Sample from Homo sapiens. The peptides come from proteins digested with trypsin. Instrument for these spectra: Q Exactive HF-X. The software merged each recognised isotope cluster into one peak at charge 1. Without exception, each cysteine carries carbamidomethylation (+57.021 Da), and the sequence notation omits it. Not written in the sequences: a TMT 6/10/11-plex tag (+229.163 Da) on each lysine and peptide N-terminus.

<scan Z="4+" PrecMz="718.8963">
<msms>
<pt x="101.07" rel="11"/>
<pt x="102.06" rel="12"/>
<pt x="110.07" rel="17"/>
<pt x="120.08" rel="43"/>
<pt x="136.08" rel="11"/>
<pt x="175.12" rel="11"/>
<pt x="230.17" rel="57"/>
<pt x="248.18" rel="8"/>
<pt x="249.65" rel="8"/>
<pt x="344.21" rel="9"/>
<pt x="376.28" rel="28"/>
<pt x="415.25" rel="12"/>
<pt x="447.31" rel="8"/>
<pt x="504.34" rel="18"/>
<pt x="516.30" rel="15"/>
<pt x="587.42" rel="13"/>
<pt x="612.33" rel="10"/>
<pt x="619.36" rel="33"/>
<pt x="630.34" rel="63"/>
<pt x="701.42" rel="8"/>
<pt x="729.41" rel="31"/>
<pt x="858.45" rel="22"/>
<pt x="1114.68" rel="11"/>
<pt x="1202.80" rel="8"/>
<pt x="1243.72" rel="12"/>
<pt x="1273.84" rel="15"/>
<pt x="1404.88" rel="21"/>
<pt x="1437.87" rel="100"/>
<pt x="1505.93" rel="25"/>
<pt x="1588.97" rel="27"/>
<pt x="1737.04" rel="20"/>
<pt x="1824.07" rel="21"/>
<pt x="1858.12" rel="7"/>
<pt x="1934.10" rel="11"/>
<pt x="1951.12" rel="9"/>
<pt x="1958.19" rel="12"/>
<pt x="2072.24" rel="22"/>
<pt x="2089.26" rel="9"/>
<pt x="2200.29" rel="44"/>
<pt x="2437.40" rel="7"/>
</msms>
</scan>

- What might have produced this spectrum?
  NATNVEQSFM[Oxidation]TMAAEIKKR
Probability correct: 0.99
Close rivals: -

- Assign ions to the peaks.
  Q immonium = 101.07, E immonium = 102.06, F immonium = 120.08, y1 = 175.12, intact tag = 230.17, b1 = 344.21, b2 = 415.25, b3 = 516.30, b4-H2O = 612.33, b4 = 630.34, a5 = 701.42, b5 = 729.41, b6 = 858.45, y6 = 1202.80, y7 = 1273.84, y8 = 1404.88, y9 = 1505.93, y10-CH4SO = 1588.97, y13-CH4SO = 1951.12

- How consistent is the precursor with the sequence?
  The expected m/z is 718.8962, making the error +0.2 ppm.